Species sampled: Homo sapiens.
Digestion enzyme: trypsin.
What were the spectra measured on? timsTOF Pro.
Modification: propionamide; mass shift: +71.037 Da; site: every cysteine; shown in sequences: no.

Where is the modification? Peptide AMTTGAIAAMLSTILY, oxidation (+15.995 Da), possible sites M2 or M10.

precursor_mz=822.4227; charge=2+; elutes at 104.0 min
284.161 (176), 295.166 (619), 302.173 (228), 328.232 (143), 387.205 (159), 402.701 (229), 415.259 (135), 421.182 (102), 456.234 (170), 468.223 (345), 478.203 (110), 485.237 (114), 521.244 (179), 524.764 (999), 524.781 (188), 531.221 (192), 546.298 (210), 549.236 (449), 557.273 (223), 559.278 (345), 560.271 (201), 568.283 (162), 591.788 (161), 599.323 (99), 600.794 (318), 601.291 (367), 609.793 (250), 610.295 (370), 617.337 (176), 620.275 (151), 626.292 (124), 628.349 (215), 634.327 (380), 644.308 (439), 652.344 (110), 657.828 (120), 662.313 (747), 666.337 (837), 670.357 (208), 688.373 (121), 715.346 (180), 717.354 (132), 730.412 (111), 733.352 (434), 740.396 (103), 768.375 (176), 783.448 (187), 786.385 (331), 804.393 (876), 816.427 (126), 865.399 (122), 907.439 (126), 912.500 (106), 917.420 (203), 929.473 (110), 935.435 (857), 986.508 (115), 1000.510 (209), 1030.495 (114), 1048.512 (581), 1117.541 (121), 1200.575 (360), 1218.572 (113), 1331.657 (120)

The ion evidence from b6 at 549.236, b7 at 662.313 and b9 at 804.393 matches a modified M2 and not a modification on M10. AM[Oxidation]TTGAIAAMLSTILY, with M2 as the site.

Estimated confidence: 99%
Fragment annotation:
- y2, 295.166
- b4, 421.182
- b5, 478.203
- b6, 549.236
- b7, 662.313
- b8, 733.352
- b9, 804.393
- b10, 935.435
- b11, 1048.512
- b6-CH4SO, 485.237
- b6-H2O, 531.221
- b7-H2O, 644.308
- b8-H2O, 715.346
- b9-CH4SO, 740.396
- b9-H2O, 786.385
- b10-H2O, 917.420
- b11-H2O, 1030.495
- b12-H2O, 1117.541
- b13-H2O, 1218.572
- b14-H2O, 1331.657
- a6, 521.244
- a7, 634.327
- a10, 907.439
- internal LST-H2O, 284.161
- internal LST, 302.173
- internal IAAM, 387.205
- internal LSTI, 415.259